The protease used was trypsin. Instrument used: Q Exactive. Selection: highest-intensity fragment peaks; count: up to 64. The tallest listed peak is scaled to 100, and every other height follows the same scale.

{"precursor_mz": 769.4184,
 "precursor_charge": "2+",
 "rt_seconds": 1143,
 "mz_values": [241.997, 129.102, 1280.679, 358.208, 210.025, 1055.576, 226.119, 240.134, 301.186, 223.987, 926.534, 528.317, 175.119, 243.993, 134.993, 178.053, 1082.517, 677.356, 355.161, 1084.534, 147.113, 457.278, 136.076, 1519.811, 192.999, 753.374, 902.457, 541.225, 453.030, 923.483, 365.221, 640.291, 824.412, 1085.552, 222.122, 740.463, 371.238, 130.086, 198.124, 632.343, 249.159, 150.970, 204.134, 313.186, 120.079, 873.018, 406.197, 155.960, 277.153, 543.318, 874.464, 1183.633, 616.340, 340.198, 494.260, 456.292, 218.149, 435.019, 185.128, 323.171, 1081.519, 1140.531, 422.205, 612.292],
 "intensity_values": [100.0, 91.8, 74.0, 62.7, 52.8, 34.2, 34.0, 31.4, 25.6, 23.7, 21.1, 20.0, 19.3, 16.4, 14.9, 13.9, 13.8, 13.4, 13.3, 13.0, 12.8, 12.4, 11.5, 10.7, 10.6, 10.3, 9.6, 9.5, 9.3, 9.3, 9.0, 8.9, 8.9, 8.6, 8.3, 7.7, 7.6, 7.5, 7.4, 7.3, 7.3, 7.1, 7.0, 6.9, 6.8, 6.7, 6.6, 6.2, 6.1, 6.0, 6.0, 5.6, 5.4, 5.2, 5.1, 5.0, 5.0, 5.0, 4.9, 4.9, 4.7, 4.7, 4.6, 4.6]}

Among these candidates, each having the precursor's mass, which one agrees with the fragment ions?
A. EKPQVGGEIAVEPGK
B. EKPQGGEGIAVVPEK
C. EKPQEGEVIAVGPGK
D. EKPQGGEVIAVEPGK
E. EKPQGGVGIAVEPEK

C = EKPQEGEVIAVGPGK. b and y ion matches: 6 for A, 4 for B, 12 for C, 6 for D and 4 for E.

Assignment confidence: 0.99
Peaks accounted for:
y1-18 129.10
y1-17 130.09
y1 147.11
y2 204.13
b2-18 240.13
y3 301.19
y4-18 340.20
int PQE 355.16
y4 358.21
y5 457.28
y6 528.32
int PQEGE 541.23
b5 612.29
y13-17^2 632.34
int PQEGEV 640.29
y8 740.46
y10 926.53
y11 1055.58
y12 1183.63
y13 1280.68